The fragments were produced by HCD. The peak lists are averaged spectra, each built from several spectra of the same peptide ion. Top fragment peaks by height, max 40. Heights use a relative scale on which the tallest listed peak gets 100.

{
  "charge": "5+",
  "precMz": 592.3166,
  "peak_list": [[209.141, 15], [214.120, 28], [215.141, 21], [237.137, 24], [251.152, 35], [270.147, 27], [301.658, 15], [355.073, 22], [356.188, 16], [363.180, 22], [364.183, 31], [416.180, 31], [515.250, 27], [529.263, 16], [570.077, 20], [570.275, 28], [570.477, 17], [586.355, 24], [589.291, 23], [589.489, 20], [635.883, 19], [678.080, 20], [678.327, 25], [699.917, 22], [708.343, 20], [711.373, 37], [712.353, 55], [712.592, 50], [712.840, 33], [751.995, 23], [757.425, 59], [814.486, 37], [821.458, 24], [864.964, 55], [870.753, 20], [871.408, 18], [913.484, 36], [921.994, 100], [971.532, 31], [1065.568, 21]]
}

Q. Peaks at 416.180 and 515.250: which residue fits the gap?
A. The spacing of 99.070 matches valine (V), whose residue mass is 99.068.

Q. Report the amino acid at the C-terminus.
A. Lysine (K).

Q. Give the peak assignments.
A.
814.486: y7
586.355: y10++
635.883: y11++
699.917: y12++
757.425: y13++
821.458: y14++
864.964: y15++
921.994: y16++
971.532: y17++
1065.568: y19++
214.120: b2
416.180: b4
515.250: b5
913.484: y16-NH3++
711.373: b7-H2O
712.353: b7-NH3
215.141: int LT

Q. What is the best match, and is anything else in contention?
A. VNSDVLTVSTVNSQDQVTQKPLRDSVK
How sure: secure, 99%

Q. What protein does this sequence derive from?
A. DNA-binding protein Fis (fis, P0A6R3), residues 6 to 32.

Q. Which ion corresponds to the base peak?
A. What appears at m/z 921.994 is y16++, namely the last 16 residues (NSQDQVTQKPLRDSVK), charge 2+.

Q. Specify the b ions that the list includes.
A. b2, b4 and b5.

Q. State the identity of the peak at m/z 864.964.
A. m/z 864.964 corresponds to y15++, i.e. the last 15 residues (SQDQVTQKPLRDSVK), charge 2+.